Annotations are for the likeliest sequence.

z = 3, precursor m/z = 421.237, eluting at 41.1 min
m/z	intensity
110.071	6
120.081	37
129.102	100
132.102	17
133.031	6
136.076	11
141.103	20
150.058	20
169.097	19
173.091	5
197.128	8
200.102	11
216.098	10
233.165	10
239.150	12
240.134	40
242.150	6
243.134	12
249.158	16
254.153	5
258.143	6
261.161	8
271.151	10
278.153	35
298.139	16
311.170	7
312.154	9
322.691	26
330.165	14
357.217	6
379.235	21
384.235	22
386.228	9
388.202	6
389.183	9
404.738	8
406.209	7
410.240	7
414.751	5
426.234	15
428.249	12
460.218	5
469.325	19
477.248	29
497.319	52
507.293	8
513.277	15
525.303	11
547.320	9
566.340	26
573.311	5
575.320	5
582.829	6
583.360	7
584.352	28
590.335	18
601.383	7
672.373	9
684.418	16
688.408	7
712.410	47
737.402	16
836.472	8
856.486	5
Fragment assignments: y1 (150.058) | y2 (278.153) | y3 (406.209) | y4 (477.248) | y5 (590.335) | y6 (737.402) | y7 (836.472) | y10(2+) (582.829) | b2 (169.097) | b3 (298.139) | b4 (426.234) | b5 (525.303) | b6 (672.373) | b8 (856.486) | y3-H2O (388.202) | y3-NH3 (389.183) | y4-NH3 (460.218) | y5-NH3 (573.311) | b5-H2O (507.293) | b5-H2O(2+) (254.153) | a2 (141.103) | internal-AEKV (428.249) | immonium F (120.081)
Sequence: PAEKVFLAQKM
Conf.: firm, 99%
Modified residues: none
Calculated mass: 1260.6900 Da
Backbone bonds with an ion: 10 of 10
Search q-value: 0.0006
Stretches of unproven order: none

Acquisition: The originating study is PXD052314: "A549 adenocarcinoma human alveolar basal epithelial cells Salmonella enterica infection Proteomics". Organisms in this study: Escherichia coli and Homo sapiens. Conditions of this sample: strain: A549; material: cells. These are peptides measured without any protease digest. The spectra come from Orbitrap Exploris 480, and fragmentation was by HCD.